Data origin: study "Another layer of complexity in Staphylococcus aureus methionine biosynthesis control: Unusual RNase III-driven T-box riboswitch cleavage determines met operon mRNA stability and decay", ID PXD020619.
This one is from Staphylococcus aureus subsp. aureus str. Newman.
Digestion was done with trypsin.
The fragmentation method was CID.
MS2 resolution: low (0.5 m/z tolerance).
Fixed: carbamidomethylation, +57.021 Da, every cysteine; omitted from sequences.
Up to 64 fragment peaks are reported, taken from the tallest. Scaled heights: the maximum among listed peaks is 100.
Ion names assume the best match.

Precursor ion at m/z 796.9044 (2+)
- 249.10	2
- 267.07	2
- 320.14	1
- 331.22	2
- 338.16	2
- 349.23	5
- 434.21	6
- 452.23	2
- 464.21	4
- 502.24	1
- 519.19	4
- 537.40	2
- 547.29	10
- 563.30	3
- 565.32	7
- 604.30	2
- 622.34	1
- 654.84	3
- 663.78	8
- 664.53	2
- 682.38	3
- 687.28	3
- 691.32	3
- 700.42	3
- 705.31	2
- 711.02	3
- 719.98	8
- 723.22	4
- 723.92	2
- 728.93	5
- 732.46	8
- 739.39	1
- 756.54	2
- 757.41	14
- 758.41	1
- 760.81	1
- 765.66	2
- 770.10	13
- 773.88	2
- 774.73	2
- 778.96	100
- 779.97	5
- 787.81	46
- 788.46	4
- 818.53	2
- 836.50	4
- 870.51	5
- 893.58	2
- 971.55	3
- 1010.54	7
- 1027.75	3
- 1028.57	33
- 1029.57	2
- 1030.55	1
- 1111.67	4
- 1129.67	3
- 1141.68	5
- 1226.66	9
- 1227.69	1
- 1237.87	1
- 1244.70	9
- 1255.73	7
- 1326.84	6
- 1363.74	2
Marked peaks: {"349.23": "y3 +HGK(+8)", "464.21": "y4 +D", "563.30": "y5 +V", "700.42": "y6 +H", "757.41": "y7 +G", "870.51": "y8 +I", "971.55": "y9 +T", "1028.57": "y10 +G", "1141.68": "y11 +I", "1255.73": "y12 +N", "1326.84": "y13 +A", "732.46": "y14²⁺ +H", "267.07": "b2 +EH", "338.16": "b3 +A", "452.23": "b4 +N", "565.32": "b5 +I", "622.34": "b6 +G", "836.50": "b8 +TI", "1129.67": "b11 +GHV", "1244.70": "b12 +D", "682.38": "y6-H2O", "739.39": "y7-H2O", "1010.54": "y10-H2O", "249.10": "b2-H2O", "320.14": "b3-H2O", "434.21": "b4-H2O", "547.29": "b5-H2O", "604.30": "b6-H2O", "818.53": "b8-H2O", "1111.67": "b11-H2O", "1226.66": "b12-H2O", "1363.74": "b13-H2O", "787.81": "precursor-H2O²⁺", "758.41": "y7+i", "1029.57": "y10+i"}
Best hit: EHANIGTIGHVDHGK(+8), probability 99%
Chemical formula: C61[13C]6H105N21[15N]2O22; Precursor error: -0.3 ppm; Matched intensity: 54%; Backbone bonds with an ion: 12 of 14; From protein: Elongation factor Tu (tuf, A6QEK0); Protein positions: 11-25; Species: Staphylococcus aureus; Precursor neutral mass: 1591.794 Da; Residues the ladder does not order: H13-K15